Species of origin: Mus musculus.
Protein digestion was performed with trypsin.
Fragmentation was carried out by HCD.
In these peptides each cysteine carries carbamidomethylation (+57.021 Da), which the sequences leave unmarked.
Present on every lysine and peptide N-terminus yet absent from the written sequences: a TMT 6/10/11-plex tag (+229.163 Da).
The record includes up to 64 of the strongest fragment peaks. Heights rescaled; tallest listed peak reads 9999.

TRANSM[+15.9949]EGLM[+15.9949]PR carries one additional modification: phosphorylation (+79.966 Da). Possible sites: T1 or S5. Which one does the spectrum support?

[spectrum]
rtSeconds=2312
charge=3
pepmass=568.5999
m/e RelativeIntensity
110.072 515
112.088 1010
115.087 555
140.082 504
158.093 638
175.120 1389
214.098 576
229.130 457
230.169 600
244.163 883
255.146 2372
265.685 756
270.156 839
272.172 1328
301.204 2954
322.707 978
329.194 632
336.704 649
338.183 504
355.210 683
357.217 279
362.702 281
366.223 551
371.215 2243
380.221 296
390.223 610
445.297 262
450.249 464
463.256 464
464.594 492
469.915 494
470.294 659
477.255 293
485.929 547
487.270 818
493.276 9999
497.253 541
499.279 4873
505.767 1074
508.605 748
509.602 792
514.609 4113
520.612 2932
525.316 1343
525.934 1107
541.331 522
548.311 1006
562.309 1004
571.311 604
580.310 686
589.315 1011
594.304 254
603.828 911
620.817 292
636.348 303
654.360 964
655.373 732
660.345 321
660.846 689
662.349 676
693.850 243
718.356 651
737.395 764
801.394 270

Agreement with b2^2 at 244.163 and b4^2 at 336.704 is found for S5 but not for T1. The peptide is TRANS[+79.9663]M[+15.9949]EGLM[+15.9949]PR, with the modification on S5.

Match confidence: 0.99
Fragment annotation:
mz,ion
175.120,y1
272.172,y2
589.315,y5
718.356,y6
244.163,b2^2
336.704,b4^2
158.093,y1-NH3
255.146,y2-NH3
355.210,y3-CH4SO
525.316,y5-CH4SO
654.360,y6-CH4SO
801.394,y7-CH4SO
470.294,b2-NH3
541.331,b3-NH3
655.373,b4-NH3
371.215,b5-H3PO4^2
594.304,b9-H3PO4^2
112.088,immonium R-NH3
230.169,intact tag